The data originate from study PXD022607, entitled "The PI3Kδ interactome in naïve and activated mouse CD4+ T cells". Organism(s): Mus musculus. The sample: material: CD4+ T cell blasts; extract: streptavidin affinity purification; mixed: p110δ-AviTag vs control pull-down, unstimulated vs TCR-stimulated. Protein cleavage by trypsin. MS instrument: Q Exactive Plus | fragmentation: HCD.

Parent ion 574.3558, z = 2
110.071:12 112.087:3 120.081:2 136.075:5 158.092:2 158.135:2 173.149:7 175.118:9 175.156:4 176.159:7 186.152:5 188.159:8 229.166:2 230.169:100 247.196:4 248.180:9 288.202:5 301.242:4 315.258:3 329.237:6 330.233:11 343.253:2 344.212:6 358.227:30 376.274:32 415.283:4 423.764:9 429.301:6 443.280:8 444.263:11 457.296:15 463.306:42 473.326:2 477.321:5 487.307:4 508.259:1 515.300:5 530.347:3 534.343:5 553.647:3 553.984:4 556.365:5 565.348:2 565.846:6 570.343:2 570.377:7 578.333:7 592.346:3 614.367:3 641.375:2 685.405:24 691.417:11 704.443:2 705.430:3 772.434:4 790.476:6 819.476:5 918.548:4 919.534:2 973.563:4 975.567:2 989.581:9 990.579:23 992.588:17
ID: (tmt)-VDAVASK(tmt) (prob. 99%)
Modifications: a TMT 6/10/11-plex tag on the N-terminus and a TMT 6/10/11-plex tag on K7 | Molecular formula: C45[13C]8H92N10[15N]2O15 | Precursor mass error: -3.8 ppm | Intensity explained: 47% | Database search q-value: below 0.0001 | Protein: Charged multivesicular body protein 1a (Chmp1a, Q921W0) | Residues: 69-75 | Precursor neutral mass: 1146.697 Da
Assigned peaks:
110.071 12 unknown
112.087 3 unknown
120.081 2 unknown
136.075 5 unknown
158.092 2 unknown
158.135 2 unknown
173.149 7 unknown
175.118 9 unknown
175.156 4 unknown
176.159 7 unknown
186.152 5 unknown
188.159 8 unknown
229.166 2 unknown
230.169 100 cleaved tag
247.196 4 unknown
248.180 9 unknown
288.202 5 unknown
301.242 4 a(1)
315.258 3 unknown
329.237 6 b(1)
330.233 11 unknown
343.253 2 unknown
344.212 6 y(5)-17(2+)
358.227 30 unknown
376.274 32 y(1)
415.283 4 unknown
423.764 9 unknown
429.301 6 unknown
443.280 8 unknown
444.263 11 b(2)
457.296 15 unknown
463.306 42 y(2)
473.326 2 unknown
477.321 5 unknown
487.307 4 a(3)
508.259 1 unknown
515.300 5 b(3)
530.347 3 unknown
534.343 5 y(3)
553.647 3 unknown
553.984 4 unknown
556.365 5 unknown
565.348 2 p-18(2+)
565.846 6 p-17(2+)
570.343 2 unknown
570.377 7 unknown
578.333 7 unknown
592.346 3 unknown
614.367 3 b(4)
641.375 2 unknown
685.405 24 b(5)
691.417 11 unknown
704.443 2 y(5)
705.430 3 unknown
772.434 4 b(6)
790.476 6 unknown
819.476 5 y(6)
918.548 4 unknown
919.534 2 unknown
973.563 4 unknown
975.567 2 unknown
989.581 9 unknown
990.579 23 unknown
992.588 17 unknown